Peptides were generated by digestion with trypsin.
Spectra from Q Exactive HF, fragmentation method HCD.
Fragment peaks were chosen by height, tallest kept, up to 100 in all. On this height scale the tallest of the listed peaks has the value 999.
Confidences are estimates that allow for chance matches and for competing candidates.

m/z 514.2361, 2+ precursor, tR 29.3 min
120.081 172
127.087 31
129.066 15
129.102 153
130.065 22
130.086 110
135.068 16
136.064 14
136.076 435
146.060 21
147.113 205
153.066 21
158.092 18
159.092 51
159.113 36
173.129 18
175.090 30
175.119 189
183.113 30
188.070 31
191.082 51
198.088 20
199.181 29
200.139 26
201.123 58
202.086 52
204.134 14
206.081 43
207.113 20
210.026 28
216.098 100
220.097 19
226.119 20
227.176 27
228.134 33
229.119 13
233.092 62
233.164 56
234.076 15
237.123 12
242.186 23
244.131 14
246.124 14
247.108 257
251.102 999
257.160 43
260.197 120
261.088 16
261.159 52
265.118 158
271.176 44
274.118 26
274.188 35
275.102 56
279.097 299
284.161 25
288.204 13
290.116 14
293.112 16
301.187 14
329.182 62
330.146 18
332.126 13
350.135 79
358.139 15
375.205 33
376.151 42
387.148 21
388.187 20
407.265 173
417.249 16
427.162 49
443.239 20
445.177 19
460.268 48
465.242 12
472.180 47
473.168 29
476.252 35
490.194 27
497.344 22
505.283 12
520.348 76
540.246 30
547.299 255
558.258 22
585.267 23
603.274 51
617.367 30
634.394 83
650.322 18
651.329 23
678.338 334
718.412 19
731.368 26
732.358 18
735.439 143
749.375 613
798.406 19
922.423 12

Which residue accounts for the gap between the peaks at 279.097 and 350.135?
The two peaks differ by 71.038; this matches alanine (A), residue mass 71.037.

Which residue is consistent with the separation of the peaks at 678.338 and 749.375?
Peak-to-peak difference 71.037; matches alanine (A), residue mass 71.037.

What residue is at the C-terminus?
Arginine (R)

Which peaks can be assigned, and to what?
136.076 -> Y immonium, 158.092 -> y1-NH3, 159.092 -> W immonium, 175.119 -> y1, 246.124 -> internal SW-CO, 251.102 -> a2, 257.160 -> y2-NH3, 261.088 -> b2-H2O, 274.118 -> internal SW, 274.188 -> y2, 279.097 -> b2, 290.116 -> internal AMS, 332.126 -> b3-H2O, 350.135 -> b3, 443.239 -> y3-NH3, 460.268 -> y3, 547.299 -> y4, 678.338 -> y5, 731.368 -> y6-H2O, 749.375 -> y6

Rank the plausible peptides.
DYAMSWVR
Match confidence: 0.99

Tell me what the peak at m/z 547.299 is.
mz=547.299; ion=y4; description=the last 4 residues (SWVR), charge 1+

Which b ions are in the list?
b2 and b3.

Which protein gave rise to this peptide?
Immunoglobulin heavy variable 3-49 (IGHV3-49, A0A0A0MS15), residues 50 to 57.

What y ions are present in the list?
y1, y2, y3, y4, y5 and y6.